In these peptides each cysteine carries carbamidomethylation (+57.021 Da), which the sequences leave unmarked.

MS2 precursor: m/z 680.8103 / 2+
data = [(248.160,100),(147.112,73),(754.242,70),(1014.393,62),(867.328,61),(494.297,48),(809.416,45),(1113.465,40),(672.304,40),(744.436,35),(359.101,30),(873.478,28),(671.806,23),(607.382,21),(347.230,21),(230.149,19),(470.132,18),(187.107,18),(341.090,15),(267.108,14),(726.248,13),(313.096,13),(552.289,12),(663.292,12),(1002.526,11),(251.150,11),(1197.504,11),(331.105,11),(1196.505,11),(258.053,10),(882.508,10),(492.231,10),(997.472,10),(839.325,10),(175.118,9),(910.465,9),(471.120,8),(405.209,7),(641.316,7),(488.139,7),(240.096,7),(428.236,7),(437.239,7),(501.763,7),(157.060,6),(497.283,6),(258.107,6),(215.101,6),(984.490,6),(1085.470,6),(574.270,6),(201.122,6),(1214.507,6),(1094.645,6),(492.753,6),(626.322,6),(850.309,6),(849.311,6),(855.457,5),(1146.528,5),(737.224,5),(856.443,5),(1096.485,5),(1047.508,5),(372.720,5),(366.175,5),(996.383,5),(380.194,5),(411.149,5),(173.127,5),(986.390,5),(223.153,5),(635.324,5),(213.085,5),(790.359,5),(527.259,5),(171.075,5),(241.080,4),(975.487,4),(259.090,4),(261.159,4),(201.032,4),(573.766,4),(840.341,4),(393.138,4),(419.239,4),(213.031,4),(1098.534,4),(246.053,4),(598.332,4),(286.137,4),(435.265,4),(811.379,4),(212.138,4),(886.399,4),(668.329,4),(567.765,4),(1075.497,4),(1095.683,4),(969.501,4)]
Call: CN[Ammonia-loss]TEEHIFVTK
Probability correct: 0.90
Chemical formula: C59H89N15O20S
Monoisotopic mass: 1359.6129 Da
Error: -5.0 ppm
Share of listed intensity explained: 74%
Bond coverage: 9 of 10
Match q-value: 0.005
Neutral mass: 1359.606 Da
Annotated peaks: y(1) = 147.112, int(VT-CO) = 173.127, int(VT) = 201.122, int(HI-CO) = 223.153, y(2)-H2O = 230.149, int(EE-H2O) = 241.080, y(2) = 248.160, int(HI) = 251.150, b(2) = 258.053, int(EE) = 259.090, int(IF) = 261.159, int(EH) = 267.108, a(3) = 331.105, b(3)-H2O = 341.090, y(3) = 347.230, b(3) = 359.101, y(6) 2+ = 372.720, int(EHI) = 380.194, y(7)-H2O 2+ = 428.236, y(7) 2+ = 437.239, b(4)-H2O = 470.132, b(4)-NH3 = 471.120, b(4) = 488.139, y(8)-H2O 2+ = 492.753, y(4) = 494.297, int(HIFV) = 497.283, y(8) 2+ = 501.763, int(EHIF) = 527.259, y(9) 2+ = 552.289, y(5) = 607.382, precursor-H2O 2+ = 671.806, precursor-NH3 2+ = 672.304, a(6) = 726.248, b(6)-NH3 = 737.224, y(6) = 744.436, b(6) = 754.242, b(7)-H2O = 849.311, b(7)-NH3 = 850.309, y(7)-H2O = 855.457, y(7)-NH3 = 856.443, b(7) = 867.328, y(7) = 873.478, b(8)-H2O = 996.383, y(8) = 1002.526, b(8) = 1014.393, a(9) = 1085.470, b(9) = 1113.465, b(10)-H2O = 1196.505, b(10)-H2O M+1 = 1197.504, b(10) = 1214.507

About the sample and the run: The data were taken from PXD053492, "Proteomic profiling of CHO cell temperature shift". The sample under study is from Cricetulus griseus. The sample: strain: CHO-K1 (monoclonal antibody producing); material: cells; medium: SFM-II; treatment: temperature shift to 31 °C. Digestion: trypsin. Data were collected with HCD fragmentation on Orbitrap Eclipse.